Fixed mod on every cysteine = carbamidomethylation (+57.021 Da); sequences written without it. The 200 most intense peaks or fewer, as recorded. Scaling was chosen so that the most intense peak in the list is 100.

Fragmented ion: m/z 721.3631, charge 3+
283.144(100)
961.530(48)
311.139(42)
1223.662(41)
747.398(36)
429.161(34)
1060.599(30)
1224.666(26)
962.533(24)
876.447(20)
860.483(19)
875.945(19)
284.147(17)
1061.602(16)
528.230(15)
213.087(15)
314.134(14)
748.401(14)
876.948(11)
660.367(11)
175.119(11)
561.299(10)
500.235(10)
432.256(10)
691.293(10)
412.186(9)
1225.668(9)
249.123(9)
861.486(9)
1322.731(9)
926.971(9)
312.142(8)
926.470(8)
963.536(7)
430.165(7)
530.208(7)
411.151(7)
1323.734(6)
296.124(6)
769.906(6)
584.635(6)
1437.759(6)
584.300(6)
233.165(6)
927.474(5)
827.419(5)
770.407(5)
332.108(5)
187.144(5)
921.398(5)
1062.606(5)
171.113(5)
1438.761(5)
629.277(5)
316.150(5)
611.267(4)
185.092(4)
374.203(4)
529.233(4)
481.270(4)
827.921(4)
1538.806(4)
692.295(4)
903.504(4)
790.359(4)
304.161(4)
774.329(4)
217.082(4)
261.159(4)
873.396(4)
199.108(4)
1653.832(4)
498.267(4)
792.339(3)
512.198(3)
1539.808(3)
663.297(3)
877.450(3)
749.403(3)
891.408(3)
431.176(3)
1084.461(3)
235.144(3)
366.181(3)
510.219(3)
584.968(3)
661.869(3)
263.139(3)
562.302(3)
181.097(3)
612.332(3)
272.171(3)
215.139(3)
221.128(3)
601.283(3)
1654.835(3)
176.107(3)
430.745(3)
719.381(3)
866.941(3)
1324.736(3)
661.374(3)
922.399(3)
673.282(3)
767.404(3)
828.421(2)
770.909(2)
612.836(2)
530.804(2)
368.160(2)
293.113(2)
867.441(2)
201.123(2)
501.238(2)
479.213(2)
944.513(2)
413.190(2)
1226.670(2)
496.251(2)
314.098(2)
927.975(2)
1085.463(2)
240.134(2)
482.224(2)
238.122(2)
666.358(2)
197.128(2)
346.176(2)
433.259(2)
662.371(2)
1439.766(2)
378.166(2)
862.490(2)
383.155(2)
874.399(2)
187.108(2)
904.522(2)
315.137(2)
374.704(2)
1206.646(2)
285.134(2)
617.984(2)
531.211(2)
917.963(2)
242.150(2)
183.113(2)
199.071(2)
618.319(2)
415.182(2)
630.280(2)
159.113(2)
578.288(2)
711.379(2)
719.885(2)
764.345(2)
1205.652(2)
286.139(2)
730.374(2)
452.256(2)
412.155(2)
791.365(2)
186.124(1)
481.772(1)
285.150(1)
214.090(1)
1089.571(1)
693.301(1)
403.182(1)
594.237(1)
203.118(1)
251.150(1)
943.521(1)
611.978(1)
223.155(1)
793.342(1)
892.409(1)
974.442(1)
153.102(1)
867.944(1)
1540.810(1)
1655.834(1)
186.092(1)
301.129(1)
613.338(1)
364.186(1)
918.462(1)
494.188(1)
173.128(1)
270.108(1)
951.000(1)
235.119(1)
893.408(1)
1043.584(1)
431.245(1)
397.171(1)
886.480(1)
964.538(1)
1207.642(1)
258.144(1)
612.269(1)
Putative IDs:
1. YFTPDTDVYVTLSVEKER (99%)
Matched intensity: 86%
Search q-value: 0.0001
Protein match: Ribosome hibernation promoting factor (raiA, C7G8P2)
Measured neutral mass: 2161.067 Da
Stretches of unproven order: Y1-F2
Fragment ions:
159.113: internal-SV-CO
171.113: internal-TP-CO
173.128: internal-VT-CO
175.119: y1
181.097: internal-TP-H2O
183.113: internal-VT-H2O
185.092: internal-PD-CO
187.108: internal-SV
187.144: internal-TL-CO
197.128: internal-TL-H2O
199.071: internal-DT-H2O
199.108: internal-TP
201.123: internal-VT
213.087: internal-PD
214.090: internal-PD isotope
215.139: internal-TL
217.082: internal-DT
221.128: internal-FT-CO
235.144: internal-VY-CO
240.134: internal-EK-H2O
249.123: internal-FT
258.144: internal-EK
263.139: internal-VY
283.144: a2
284.147: a2 isotope
285.150: a2 2nd isotope
296.124: internal-TPD-H2O
304.161: y2
311.139: b2
312.142: b2 isotope
314.098: internal-DTD-H2O
314.134: internal-TPD
315.137: internal-TPD isotope
316.150: internal-TDV
332.108: internal-DTD
346.176: internal-FTP
364.186: internal-YVT
374.203: y6++
374.704: y6++ isotope
378.166: internal-DVY
412.186: b3
413.190: b3 isotope
415.182: internal-TPDT
429.161: internal-PDTD
430.165: internal-PDTD isotope
430.745: y7++
431.176: internal-DTDV
431.245: y7++ isotope
432.256: y3
433.259: y3 isotope
479.213: internal-TDVY
481.270: y8++
481.772: y8++ isotope
528.230: internal-PDTDV
529.233: internal-PDTDV isotope
530.804: y9++
561.299: y4
562.302: y4 isotope
584.300: y15+++
584.635: y15+++ isotope
584.968: y15+++ 2nd isotope
612.332: y10++
612.836: y10++ isotope
613.338: y10++ 2nd isotope
617.984: y16+++
618.319: y16+++ isotope
660.367: y5
661.374: y5 isotope
661.869: y11++
662.371: y11++ isotope
691.293: internal-PDTDVY
692.295: internal-PDTDVY isotope
693.301: internal-PDTDVY 2nd isotope
719.381: y12++
719.885: y12++ isotope
730.374: y6-NH3
747.398: y6
748.401: y6 isotope
749.403: y6 2nd isotope
769.906: y13++
770.407: y13++ isotope
770.909: y13++ 2nd isotope
827.419: y14++
827.921: y14++ isotope
828.421: y14++ 2nd isotope
860.483: y7
861.486: y7 isotope
862.490: y7 2nd isotope
866.941: y15-H2O++
867.441: y15-H2O++ isotope
867.944: y15-H2O++ 2nd isotope
875.945: y15++
876.447: y15++ isotope
876.948: y15++ 2nd isotope
877.450: y15++ 3rd isotope
917.963: y16-NH3++
918.462: y16-NH3++ isotope
921.398: b8-H2O
922.399: b8-H2O isotope
926.470: y16++
926.971: y16++ isotope
927.474: y16++ 2nd isotope
927.975: y16++ 3rd isotope
943.521: y8-H2O
944.513: y8-NH3
961.530: y8
962.533: y8 isotope
963.536: y8 2nd isotope
964.538: y8 3rd isotope
1060.599: y9
1061.602: y9 isotope
1062.606: y9 2nd isotope
1084.461: b9-H2O
1085.463: b9-H2O isotope
1205.652: y10-H2O
1206.646: y10-NH3
1207.642: y10-NH3 isotope
1223.662: y10
1224.666: y10 isotope
1225.668: y10 2nd isotope
1226.670: y10 3rd isotope
1322.731: y11
1323.734: y11 isotope
1324.736: y11 2nd isotope
1437.759: y12
1438.761: y12 isotope
1439.766: y12 2nd isotope
1538.806: y13
1539.808: y13 isotope
1540.810: y13 2nd isotope
1653.832: y14
1654.835: y14 isotope
1655.834: y14 2nd isotope

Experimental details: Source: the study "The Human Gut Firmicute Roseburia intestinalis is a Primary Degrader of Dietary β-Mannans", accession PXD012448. Sample organism: Roseburia intestinalis L1-82. Experimental condition: strain: L1-82; genome: PRJNA30005; medium: YCFA with 0.5% glucose; time: mid-exponential phase. Protein digestion was performed with trypsin. Recorded with HCD fragmentation (instrument: Q Exactive).